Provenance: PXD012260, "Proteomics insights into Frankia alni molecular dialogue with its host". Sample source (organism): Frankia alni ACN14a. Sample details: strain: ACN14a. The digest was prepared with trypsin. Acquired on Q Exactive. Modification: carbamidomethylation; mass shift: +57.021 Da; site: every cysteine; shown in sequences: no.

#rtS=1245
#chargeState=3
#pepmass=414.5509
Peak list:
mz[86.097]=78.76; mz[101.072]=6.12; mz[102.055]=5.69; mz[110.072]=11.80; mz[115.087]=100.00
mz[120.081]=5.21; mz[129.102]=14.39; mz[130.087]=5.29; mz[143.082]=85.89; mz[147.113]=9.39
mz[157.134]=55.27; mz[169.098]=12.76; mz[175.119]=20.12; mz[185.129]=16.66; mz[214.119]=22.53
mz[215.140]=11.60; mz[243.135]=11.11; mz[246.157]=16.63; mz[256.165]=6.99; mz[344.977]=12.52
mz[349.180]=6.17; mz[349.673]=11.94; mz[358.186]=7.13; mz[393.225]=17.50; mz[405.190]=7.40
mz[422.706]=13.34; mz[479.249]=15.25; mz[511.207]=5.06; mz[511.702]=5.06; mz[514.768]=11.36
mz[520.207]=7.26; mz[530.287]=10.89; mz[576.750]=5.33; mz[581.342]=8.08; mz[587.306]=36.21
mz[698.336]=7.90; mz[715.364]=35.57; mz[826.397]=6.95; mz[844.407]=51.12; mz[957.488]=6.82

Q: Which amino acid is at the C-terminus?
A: R (arginine).

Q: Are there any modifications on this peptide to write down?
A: No, nothing to report.

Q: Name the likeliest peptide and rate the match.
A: AAAAIEQGHFAR
Reliability: 99%

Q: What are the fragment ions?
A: 175.119 -> y(1), 246.157 -> y(2), 393.225 -> y(3), 530.287 -> y(4), 587.306 -> y(5), 715.364 -> y(6), 358.186 -> y(6)^2, 844.407 -> y(7), 422.706 -> y(7)^2, 957.488 -> y(8), 479.249 -> y(8)^2, 514.768 -> y(9)^2, 143.082 -> b(2), 214.119 -> b(3), 698.336 -> y(6)-17, 349.673 -> y(6)-17^2, 826.397 -> y(7)-18, 115.087 -> a(2), 157.134 -> internal AI-28, 185.129 -> internal AI, 215.140 -> internal IE-28, 243.135 -> internal IE, 256.165 -> internal AAI, 86.097 -> Imm-L/I, 101.072 -> Imm-Q, 102.055 -> Imm-E, 110.072 -> Imm-H, 120.081 -> Imm-F

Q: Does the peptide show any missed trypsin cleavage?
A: The peptide contains none.

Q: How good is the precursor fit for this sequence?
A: The calculated value is m/z 414.5510, and the resulting error is -0.3 ppm.